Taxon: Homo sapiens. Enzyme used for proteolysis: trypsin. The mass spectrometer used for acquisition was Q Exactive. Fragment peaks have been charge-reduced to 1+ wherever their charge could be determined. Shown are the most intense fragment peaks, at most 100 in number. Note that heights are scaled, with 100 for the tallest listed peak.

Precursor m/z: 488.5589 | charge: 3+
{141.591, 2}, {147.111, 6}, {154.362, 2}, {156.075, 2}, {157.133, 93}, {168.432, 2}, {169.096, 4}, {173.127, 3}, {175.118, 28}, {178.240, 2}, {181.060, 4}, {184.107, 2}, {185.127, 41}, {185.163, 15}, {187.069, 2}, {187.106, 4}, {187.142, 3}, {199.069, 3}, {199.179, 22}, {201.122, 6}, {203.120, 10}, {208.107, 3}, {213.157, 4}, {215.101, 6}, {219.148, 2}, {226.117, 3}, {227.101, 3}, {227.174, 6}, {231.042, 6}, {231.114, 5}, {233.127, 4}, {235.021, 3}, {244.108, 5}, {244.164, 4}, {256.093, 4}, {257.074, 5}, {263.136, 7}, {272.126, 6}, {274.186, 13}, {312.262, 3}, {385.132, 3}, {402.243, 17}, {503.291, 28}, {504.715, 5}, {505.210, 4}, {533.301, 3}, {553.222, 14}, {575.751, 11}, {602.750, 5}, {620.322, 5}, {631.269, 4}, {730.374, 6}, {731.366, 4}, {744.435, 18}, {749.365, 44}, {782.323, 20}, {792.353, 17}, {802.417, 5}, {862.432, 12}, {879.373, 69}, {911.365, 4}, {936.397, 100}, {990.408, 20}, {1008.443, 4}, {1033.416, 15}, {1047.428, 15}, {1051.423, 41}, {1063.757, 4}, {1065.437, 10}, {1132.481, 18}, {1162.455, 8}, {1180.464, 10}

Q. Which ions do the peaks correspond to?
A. a2 at 157.13; y1 at 175.12; b2 at 185.13; y2 at 274.19; y3 at 402.24; y4 at 503.29; y6++ at 504.72; y9-H2O++ at 631.27; y5 at 911.37; y6-H2O at 990.41; y7-H2O at 1047.43; y7 at 1065.44; y8-H2O at 1162.46; y8 at 1180.46

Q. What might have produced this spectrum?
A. ALVDGPC(+305.07)TQVR
Confidence in the match: 0.90

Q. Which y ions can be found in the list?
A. y1, y2, y3, y4, y5, y6, y7 and y8.